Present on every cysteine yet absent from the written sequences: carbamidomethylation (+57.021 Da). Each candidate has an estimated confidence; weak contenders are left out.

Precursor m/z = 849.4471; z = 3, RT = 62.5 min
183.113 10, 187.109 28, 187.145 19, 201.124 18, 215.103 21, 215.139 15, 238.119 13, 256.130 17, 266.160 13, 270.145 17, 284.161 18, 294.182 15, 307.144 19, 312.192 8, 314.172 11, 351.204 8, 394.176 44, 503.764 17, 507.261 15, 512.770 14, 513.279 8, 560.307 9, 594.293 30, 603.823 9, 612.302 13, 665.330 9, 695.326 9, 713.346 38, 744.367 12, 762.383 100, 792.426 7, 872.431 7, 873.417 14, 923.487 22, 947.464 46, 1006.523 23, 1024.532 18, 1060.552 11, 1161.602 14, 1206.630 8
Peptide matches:
1. DVVMTQTPLTLSVTIGQPASISCK (99%)
Modifications: only the fixed ones
Formula: C109H188N28O37S2
Calculated mass: 2545.3132 Da
Error: +2.5 ppm
Bonds covered: 11 of 23
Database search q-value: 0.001
Observed mass: 2545.319 Da
Interpreted peaks:
183.113 10 <int(LS-H2O)>, 187.109 28 <a2>, 187.145 19 <int(LT-CO)>, 201.124 18 <int(LS)>, 215.103 21 <b2>, 215.139 15 <int(LT)>, 238.119 13 <int(PAS-H2O)>, 256.130 17 <int(PAS)>, 266.160 13 <?>, 270.145 17 <?>, 284.161 18 <?>, 294.182 15 <int(TPL-H2O)>, 307.144 19 <y2>, 312.192 8 <int(TPL)>, 314.172 11 <b3>, 351.204 8 <?>, 394.176 44 <y3>, 503.764 17 <?>, 507.261 15 <y4>, 512.770 14 <?>, 513.279 8 <?>, 560.307 9 <?>, 594.293 30 <y5>, 603.823 9 <?>, 612.302 13 <?>, 665.330 9 <y6>, 695.326 9 <?>, 713.346 38 <?>, 744.367 12 <y7-H2O>, 762.383 100 <y7>, 792.426 7 <?>, 872.431 7 <?>, 873.417 14 <y8-NH3>, 923.487 22 <?>, 947.464 46 <y9>, 1006.523 23 <?>, 1024.532 18 <?>, 1060.552 11 <y10>, 1161.602 14 <y11>, 1206.630 8 <?>

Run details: For digestion, trypsin was used. How were the spectra acquired? On Q Exactive, using HCD.